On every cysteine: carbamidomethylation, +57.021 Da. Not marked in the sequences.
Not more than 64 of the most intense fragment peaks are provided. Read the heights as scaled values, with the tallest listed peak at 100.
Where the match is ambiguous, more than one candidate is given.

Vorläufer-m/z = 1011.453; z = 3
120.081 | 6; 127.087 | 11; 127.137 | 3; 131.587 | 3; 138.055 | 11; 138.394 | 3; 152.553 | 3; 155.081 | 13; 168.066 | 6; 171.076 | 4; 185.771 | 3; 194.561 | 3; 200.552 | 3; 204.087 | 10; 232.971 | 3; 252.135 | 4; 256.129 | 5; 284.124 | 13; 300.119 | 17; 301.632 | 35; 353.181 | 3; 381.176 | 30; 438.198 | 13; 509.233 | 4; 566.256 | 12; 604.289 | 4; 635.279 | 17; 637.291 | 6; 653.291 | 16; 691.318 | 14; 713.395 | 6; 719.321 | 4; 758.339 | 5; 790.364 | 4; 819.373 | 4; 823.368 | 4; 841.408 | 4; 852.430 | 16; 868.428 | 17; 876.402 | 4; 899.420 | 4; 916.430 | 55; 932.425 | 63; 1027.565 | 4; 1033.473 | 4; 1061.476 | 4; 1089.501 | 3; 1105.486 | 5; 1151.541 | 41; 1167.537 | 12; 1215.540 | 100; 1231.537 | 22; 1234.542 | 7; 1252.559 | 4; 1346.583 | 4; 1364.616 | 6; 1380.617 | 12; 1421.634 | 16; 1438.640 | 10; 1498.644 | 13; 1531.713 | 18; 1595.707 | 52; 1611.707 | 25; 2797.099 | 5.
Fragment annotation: 120.081 = imm. F | 127.087 = a2 | 155.081 = b2 | 171.076 = internal-P[Oxidation]G | 252.135 = internal-GPP | 284.124 = internal-PGE | 300.119 = internal-GEP[Oxidation] | 381.176 = internal-PPGE | 438.198 = internal-PGEPG | 509.233 = b6 | 566.256 = b7 | 604.289 = y6 | 635.279 = b8-H2O | 653.291 = b8 | 691.318 = y7 | 819.373 = y9 | 823.368 = b10 | 868.428 = y10-CH4SO | 932.425 = y10 | 1061.476 = y11 | 1105.486 = b13 | 1151.541 = y13-CH4SO | 1215.540 = y13 | 1234.542 = b14-H2O | 1252.559 = b14 | 1380.617 = b15 | 1498.644 = y16 | 1531.713 = y17-CH4SO | 1595.707 = y17
Proposed peptides:
1. GPP[Oxidation]GPSGSP[Oxidation]GPQGFQGPPGEPGEP[Oxidation]GASGAM[Oxidation]GPR, 50%
2. GPPGP[Oxidation]SGSP[Oxidation]GPQGFQGPPGEPGEP[Oxidation]GASGAM[Oxidation]GPR, 20%
3. none of these, 30%
Same sequence; the site is what is uncertain.

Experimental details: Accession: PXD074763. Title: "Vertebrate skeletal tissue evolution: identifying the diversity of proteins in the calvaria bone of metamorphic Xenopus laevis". Organism of origin: Xenopus laevis. Conditions of this sample: material: calvaria bone (frontoparietal); time: stage NF60 (metamorphic tadpole). Peptides were generated by digestion with trypsin. Acquisition was done on Q Exactive HF-X. Where isotope peaks gave a fragment's charge, it was converted to its singly charged m/z.